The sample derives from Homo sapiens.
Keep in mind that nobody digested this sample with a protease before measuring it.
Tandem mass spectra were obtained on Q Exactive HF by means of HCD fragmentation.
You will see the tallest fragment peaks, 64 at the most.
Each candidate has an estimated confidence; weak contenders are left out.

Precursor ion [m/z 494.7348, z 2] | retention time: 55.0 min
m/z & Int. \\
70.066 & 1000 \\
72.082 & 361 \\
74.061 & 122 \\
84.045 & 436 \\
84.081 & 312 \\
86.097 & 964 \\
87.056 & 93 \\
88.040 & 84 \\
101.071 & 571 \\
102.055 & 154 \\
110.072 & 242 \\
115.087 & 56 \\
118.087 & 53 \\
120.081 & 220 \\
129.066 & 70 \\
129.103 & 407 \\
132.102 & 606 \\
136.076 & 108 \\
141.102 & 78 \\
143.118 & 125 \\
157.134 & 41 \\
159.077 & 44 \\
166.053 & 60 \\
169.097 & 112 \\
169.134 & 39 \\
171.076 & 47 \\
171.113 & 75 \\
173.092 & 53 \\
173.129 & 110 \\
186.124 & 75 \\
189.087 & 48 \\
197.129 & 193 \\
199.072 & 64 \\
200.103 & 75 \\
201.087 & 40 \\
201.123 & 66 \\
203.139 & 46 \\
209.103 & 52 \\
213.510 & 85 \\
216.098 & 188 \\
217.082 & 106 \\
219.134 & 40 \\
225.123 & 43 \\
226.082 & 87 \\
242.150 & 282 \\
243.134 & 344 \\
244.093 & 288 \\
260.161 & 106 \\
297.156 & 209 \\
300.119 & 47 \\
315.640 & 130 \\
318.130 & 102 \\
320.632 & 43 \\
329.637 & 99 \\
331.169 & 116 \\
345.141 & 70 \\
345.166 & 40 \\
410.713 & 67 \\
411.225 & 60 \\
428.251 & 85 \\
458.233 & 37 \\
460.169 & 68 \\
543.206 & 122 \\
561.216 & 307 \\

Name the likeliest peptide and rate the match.
NETDTPAQL, 0.99

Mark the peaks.
y1 = 132.102, y2 = 260.161, y4 = 428.251, b2 = 244.093, b3 = 345.141, b4 = 460.169, b5 = 561.216, y2-H2O = 242.150, y2-NH3 = 243.134, y4-NH3 = 411.225, b2-H2O = 226.082, b5-H2O = 543.206, a1 = 87.056, a2 = 216.098, int(PA-CO) = 141.102, int(PA) = 169.097, int(TD-CO) = 189.087, int(TD-H2O) = 199.072, int(AQ) = 200.103, int(TD) = 217.082, int(PAQ) = 297.156, int(TDT-H2O) = 300.119, int(TDT) = 318.130, P immonium = 70.066, T immonium = 74.061, E-H2O immonium = 84.045, L/I immonium = 86.097, D immonium = 88.040, Q immonium = 101.071, E immonium = 102.055